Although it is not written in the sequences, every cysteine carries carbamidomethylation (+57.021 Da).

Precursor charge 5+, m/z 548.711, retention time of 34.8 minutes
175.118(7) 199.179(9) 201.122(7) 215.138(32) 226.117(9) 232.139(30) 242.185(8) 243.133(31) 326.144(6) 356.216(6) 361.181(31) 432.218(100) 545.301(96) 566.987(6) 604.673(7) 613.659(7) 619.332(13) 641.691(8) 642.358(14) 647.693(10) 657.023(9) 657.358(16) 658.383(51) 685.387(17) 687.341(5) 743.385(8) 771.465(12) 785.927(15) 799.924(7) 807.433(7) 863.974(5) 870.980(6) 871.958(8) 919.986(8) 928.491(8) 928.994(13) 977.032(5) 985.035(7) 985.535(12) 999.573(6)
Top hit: IEIKPQVDKYNINGKDIIILAEGR - 90%
Elemental formula: C123H207N33O37 | Calculated mass: 2738.5331 Da | Matched intensity: 77% | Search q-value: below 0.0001 | Order taken from the database: I1-E2, K4-K15
Labelled peaks:
175.118(7)[y1] 199.179(9)[?] 201.122(7)[?] 215.138(32)[a2] 226.117(9)[internal PQ] 232.139(30)[y2] 242.185(8)[internal IK] 243.133(31)[b2] 326.144(6)[?] 356.216(6)[b3] 361.181(31)[y3] 432.218(100)[y4] 545.301(96)[y5] 566.987(6)[?] 604.673(7)[?] 613.659(7)[?] 619.332(13)[b16+++] 641.691(8)[?] 642.358(14)[?] 647.693(10)[?] 657.023(9)[b17+++] 657.358(16)[b17+++ isotope] 658.383(51)[y6] 685.387(17)[?] 687.341(5)[?] 743.385(8)[?] 771.465(12)[y7] 785.927(15)[?] 799.924(7)[?] 807.433(7)[?] 863.974(5)[?] 870.980(6)[b15++] 871.958(8)[?] 919.986(8)[b16-NH3++] 928.491(8)[b16++] 928.994(13)[b16++ isotope] 977.032(5)[?] 985.035(7)[b17++] 985.535(12)[b17++ isotope] 999.573(6)[y9]

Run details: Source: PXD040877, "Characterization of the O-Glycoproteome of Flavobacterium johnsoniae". Organism of origin: Flavobacterium johnsoniae UW101. Recorded for this sample: strain: UW101; material: soluble fraction; extract: SDS-PAGE gel bands, trypsin digest. Protease for the digest: trypsin. Mass spectrometer used: Orbitrap Fusion Lumos.